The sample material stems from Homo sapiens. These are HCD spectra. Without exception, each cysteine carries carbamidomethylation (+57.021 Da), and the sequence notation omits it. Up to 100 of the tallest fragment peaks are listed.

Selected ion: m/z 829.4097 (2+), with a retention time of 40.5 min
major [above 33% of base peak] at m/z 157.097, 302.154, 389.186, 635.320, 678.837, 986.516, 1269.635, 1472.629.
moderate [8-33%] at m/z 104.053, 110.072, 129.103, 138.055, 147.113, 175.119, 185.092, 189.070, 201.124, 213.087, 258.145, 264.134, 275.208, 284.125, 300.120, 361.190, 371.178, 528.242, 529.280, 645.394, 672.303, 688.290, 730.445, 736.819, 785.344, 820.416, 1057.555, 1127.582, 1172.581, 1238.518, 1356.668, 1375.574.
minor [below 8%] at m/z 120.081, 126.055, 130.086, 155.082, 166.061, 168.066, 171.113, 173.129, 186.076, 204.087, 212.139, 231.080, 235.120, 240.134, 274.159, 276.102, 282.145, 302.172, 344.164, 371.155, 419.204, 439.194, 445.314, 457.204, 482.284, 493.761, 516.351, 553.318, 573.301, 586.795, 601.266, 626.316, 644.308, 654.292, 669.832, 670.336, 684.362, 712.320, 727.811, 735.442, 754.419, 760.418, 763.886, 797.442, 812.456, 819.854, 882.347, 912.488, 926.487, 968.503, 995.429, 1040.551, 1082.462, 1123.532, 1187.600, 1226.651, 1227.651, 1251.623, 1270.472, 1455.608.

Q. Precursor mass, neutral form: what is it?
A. Evaluating 2 × (m/z − 1.00728) gives 1656.805 Da.

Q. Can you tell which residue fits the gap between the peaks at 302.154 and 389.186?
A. The distance between the peaks is 87.032, which fits the residue mass of serine (S), 87.032.

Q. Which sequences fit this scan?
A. MGLSPDAPEDEAGIKK (confident)

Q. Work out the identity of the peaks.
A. 104.05: imm(M) | 129.10: y1-H2O | 130.09: y1-NH3 | 147.11: y1 | 157.10: int(SP-CO) | 171.11: int(GL) | 173.13: int(LS-CO) | 185.09: int(SP) | 189.07: b2 | 201.12: int(LS) | 213.09: int(PD) | 240.13: int(GLS-H2O) | 258.15: int(GLS) | 274.16: a3 | 275.21: y2 | 284.13: int(PDA) | 300.12: int(SPD) | 302.15: b3 | 361.19: a4 | 371.16: int(SPDA) | 371.18: b4-H2O | 389.19: b4 | 445.31: y4 | 493.76: y9++ | 516.35: y5 | 529.28: y10++ | 586.80: y11++ | 601.27: b6 | 626.32: y12-H2O++ | 635.32: y12++ | 644.31: a7 | 645.39: y6 | 654.29: b7-H2O | 669.83: y13-H2O++ | 670.34: y13-H2O++ M+1 | 672.30: b7 | 678.84: y13++ | 760.42: y7 | 763.89: y15++ | 968.50: y9-H2O | 986.52: y9 | 1057.56: y10 | 1172.58: y11 | 1251.62: y12-H2O | 1269.64: y12 | 1356.67: y13

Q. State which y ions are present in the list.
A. y1, y2, y4, y5, y6, y7, y9, y10, y11, y12, y13 and y15.

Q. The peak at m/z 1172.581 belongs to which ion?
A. The peak at m/z 1172.581 is assigned to y11, which represents the last 11 residues (DAPEDEAGIKK), charge 1+.